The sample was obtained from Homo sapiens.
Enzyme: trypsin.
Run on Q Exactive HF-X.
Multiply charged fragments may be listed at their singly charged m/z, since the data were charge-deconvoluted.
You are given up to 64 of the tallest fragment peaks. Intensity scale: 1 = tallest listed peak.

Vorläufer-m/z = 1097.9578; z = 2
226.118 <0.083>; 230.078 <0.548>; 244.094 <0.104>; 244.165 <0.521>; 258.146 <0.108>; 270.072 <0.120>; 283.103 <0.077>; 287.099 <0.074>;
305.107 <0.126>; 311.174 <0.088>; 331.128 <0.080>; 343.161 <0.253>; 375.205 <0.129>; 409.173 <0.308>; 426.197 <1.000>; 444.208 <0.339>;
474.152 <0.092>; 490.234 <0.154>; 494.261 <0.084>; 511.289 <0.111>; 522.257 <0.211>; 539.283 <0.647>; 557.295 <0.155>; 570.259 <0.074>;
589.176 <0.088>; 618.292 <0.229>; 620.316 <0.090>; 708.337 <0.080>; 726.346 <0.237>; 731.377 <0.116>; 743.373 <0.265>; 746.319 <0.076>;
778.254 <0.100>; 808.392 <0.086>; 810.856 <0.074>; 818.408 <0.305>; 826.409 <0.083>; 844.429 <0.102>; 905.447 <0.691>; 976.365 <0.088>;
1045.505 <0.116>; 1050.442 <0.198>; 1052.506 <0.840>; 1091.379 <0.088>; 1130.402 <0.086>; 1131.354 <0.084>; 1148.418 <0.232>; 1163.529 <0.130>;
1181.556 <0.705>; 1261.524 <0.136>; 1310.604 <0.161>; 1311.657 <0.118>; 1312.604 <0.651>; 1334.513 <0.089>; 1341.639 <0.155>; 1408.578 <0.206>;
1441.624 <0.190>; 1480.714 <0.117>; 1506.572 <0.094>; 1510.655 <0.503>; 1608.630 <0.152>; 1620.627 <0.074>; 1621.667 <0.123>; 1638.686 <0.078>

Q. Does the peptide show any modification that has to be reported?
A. Yes, it has phosphorylation on S7.

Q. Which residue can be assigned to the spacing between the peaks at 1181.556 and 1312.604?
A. Between the peaks lies a gap of 131.048, matching methionine (M), for which the residue mass is 131.040.

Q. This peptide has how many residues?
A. A total of 19 residues.

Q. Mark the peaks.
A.
- 1052.506: y9
- 1181.556: y10
- 905.447: y8
- 1312.604: y11
- 244.165: y2
- 1510.655: y13-H3PO4
- 444.208: SLQD internal
- 818.408: y7
- 618.292: y5
- 1441.624: y12
- 490.234: y4
- 1608.630: y13
- 1163.529: y10-H2O
- 375.205: y3
- 731.377: y6
- 258.146: b3
- 244.094: QD internal
- 570.259: b6-NH3

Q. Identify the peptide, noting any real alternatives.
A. {"SVASNQS[+79.9663]EMEFSSLQDMPK": "very strong, 99%"}

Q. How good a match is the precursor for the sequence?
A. Calculated m/z 1097.9553 implies an error of +2.3 ppm.

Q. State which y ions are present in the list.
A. y2, y3, y4, y5, y6, y7, y8, y9, y10, y11, y12 and y13.

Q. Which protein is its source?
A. Cell cycle and apoptosis regulator protein 2 (CCAR2, Q8N163), residues 675 to 693.

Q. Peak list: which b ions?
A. b3.